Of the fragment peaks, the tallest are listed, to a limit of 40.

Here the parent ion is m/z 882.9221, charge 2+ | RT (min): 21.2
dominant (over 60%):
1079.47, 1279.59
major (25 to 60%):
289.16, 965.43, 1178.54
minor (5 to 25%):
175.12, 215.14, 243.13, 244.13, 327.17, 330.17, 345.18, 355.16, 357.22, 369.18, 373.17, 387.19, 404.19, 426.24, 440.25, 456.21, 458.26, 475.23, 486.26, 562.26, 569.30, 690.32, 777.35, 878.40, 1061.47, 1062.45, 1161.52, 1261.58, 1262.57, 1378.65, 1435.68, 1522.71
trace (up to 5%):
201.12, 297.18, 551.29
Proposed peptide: LESGVTVNSTSQSADNR (very high)
Modified residues: none
Elemental formula: C69H117N23O31
Mass error: +0.6 ppm
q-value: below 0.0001
Fragment annotation:
y1	175.12
int VT	201.12
a2	215.14
b2	243.13
int SGV	244.13
y2	289.16
b3	330.17
int SGVT	345.18
int GVTV	357.22
b4-H2O	369.18
int ESGV	373.17
b4	387.19
y3	404.19
a5	458.26
y4	475.23
b5	486.26
y5	562.26
b6-H2O	569.30
y6	690.32
y7	777.35
y8	878.40
y9	965.43
y10-H2O	1061.47
y10-NH3	1062.45
y10	1079.47
y11-NH3	1161.52
y11	1178.54
y12-H2O	1261.58
y12-NH3	1262.57
y12	1279.59
y13	1378.65
y14	1435.68
y15	1522.71

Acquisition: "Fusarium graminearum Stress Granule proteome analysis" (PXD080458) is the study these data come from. The biological material was derived from Fusarium graminearum. Recorded for this sample: extract: stress granule-enriched fraction. Cleaved with trypsin. MS/MS acquired on Q Exactive.